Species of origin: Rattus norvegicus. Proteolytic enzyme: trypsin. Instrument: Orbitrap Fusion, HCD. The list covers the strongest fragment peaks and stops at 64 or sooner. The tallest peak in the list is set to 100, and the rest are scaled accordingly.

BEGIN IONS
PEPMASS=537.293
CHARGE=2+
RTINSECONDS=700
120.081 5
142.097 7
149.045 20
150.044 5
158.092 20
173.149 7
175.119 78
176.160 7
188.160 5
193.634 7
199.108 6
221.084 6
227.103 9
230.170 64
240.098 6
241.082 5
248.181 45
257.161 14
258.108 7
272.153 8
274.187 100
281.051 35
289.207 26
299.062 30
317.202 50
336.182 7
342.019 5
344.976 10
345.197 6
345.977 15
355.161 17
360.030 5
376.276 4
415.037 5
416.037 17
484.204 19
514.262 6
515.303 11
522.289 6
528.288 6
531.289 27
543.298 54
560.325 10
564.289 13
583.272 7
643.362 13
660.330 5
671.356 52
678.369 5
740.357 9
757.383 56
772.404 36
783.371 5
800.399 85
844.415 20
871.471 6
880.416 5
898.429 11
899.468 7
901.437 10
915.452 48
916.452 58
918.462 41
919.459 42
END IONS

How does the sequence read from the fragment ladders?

The precursor ion (m/z 537.293, charge 2+) has a neutral mass of 1072.571 Da.

y series, read from the C-terminus, starting from water plus a proton (19.018):
y1 175.119: +156.101 = R
y2 274.187: +99.068 = V
y4 531.289: +257.102 = a gap (could be A + W, or C(+57.02) + P, or E + Q, in either order)
y5 660.330: +129.041 = E
y6 757.383: +97.053 = P
Subtract the last y ion from the whole peptide (MH+): 316.20 = S with the terminal +229.16

b ions: N-terminus first, starting mass one proton (1.007):
b1 317.202: +316.195 = S with the terminal +229.16
b3 543.298: +226.096 = a gap (could be E + P, in either order)
b4 671.356: +128.058 = Q
b5 800.399: +129.043 = E
b6 899.468: +99.069 = V
MH+ - H2O - last b ion: 156.10 = R

The peptide in the match is (+229.16)-SPEQEVR, at 1072.572 Da by calculation.

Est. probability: 99%
Annotation:
158.092	y1-NH3
175.119	y1
199.108	internal-PE-CO
227.103	internal-PE
230.170	tag ion
240.098	internal-EQ-H2O
257.161	y2-NH3
258.108	internal-EQ
274.187	y2
289.207	a1
317.202	b1
355.161	internal-PEQ
484.204	internal-PEQE
514.262	y4-NH3
515.303	a3
528.288	p-H2O²⁺
531.289	y4
543.298	b3
583.272	internal-PEQEV
643.362	a4
660.330	y5
671.356	b4
740.357	y6-NH3
757.383	y6
772.404	a5
783.371	b5-NH3
800.399	b5
871.471	a6
899.468	b6